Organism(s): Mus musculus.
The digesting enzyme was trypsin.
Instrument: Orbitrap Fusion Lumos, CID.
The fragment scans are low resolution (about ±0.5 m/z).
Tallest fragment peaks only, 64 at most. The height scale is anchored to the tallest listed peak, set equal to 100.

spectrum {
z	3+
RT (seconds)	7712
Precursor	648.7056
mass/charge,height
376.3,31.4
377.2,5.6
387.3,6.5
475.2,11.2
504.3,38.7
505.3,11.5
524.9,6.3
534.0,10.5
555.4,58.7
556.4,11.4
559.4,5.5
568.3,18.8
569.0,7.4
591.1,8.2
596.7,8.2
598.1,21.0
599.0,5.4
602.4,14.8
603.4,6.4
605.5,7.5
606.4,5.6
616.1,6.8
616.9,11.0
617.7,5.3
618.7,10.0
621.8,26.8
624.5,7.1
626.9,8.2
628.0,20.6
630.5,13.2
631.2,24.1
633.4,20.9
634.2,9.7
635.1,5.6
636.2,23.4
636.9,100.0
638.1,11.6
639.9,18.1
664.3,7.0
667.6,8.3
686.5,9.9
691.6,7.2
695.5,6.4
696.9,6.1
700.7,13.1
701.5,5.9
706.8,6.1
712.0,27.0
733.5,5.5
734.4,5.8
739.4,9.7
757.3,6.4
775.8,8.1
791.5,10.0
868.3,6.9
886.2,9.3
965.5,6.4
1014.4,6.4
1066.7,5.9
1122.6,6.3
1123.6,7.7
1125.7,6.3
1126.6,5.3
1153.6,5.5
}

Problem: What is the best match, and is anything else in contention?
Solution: (+229.16)-ILVPPTDTSGTEQK(+229.16) (very strong, 99%)

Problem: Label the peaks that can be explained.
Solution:
  376.3 y1
  377.2 y1 M+1
  504.3 y2
  505.3 y2 M+1
  524.9 b8-H2O++
  534.0 b8++
  555.4 b3
  556.4 b3 M+1
  568.3 b9-H2O++
  624.5 a4
  633.4 y3
  634.2 y3 M+1
  686.5 y11-H2O++
  695.5 y11++
  712.0 b12-H2O++
  734.4 y4
  791.5 y5
  965.5 b7
  1066.7 b8
  1153.6 b9